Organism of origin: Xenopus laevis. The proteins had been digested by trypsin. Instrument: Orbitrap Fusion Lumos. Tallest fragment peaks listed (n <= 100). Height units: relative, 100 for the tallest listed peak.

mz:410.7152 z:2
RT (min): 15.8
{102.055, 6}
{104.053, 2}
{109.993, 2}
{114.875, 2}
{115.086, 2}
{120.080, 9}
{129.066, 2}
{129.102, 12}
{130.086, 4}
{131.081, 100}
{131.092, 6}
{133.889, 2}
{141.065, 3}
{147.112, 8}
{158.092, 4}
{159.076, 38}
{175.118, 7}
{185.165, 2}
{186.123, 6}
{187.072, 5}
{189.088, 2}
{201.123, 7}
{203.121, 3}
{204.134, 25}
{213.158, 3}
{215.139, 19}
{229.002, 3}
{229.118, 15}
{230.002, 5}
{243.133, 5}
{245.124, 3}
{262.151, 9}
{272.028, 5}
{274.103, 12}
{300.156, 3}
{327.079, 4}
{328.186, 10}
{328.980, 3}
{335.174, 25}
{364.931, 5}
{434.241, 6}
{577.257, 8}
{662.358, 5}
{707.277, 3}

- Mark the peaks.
  147.112 y1 +K, 204.134 y2 +G, 335.174 y3 +M, 434.241 y4 +V, 662.358 y6 +DL, 159.076 b2 +SA, 274.103 b3 +D, 129.102 y1-H2O, 130.086 y1-NH3, 186.123 y2-H2O, 141.065 b2-H2O, 131.081 a2, 185.165 int. LV-CO, 187.072 int. AD, 201.123 int. DL-CO, 213.158 int. LV, 229.118 int. DL, 300.156 int. ADL, 328.186 int. DLV, 104.053 imm M

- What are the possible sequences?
  SADLVMGK, probability 0.99

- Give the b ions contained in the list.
  b2 and b3.